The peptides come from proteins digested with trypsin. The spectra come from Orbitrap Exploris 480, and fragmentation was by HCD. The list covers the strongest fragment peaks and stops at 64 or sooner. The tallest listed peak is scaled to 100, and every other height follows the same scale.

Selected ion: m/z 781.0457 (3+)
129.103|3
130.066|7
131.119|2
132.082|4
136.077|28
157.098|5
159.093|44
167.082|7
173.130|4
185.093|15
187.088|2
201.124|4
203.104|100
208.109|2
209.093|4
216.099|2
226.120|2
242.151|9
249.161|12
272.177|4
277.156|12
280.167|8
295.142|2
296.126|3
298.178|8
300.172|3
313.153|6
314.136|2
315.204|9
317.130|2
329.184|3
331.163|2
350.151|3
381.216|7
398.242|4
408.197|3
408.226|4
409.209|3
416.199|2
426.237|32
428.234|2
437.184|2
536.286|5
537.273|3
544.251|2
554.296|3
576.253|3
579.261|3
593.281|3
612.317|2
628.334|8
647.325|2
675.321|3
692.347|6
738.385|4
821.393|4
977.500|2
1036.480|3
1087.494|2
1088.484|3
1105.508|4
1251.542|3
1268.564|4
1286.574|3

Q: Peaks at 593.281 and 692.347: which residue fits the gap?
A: Spacing 99.066 -> valine (V), residue mass 99.068.

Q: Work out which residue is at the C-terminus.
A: Serine [S].

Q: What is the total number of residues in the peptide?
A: Peptide length = 20 residues.

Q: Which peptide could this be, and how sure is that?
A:
- IYMANVENTSYWLQPSLQPS: 0.99

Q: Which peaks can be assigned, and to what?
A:
136.08,Imm-Y
159.09,Imm-W
173.13,int. SL-CO
185.09,y2-H2O+
201.12,int. SL
203.10,y2+
216.10,int. NT
226.12,int. QP
242.15,int. LQ
249.16,a2+
272.18,int. WL-CO
277.16,b2+
280.17,int. PSL-H2O
298.18,int. PSL
300.17,int. WL
313.15,y3-H2O+
314.14,y3-NH3+
317.13,int. MAN
329.18,int. SLQ
331.16,y3+
350.15,int. YW
408.20,b3+
416.20,int. MANV
426.24,y4-H2O+
428.23,int. WLQ
437.18,int. SYW
576.25,b5-NH3+
593.28,b5+
628.33,y6+
675.32,b6-NH3+
692.35,b6+
738.39,y7-H2O+
821.39,b7+
1036.48,b9+
1105.51,b10-H2O+
1268.56,b11-H2O+
1286.57,b11+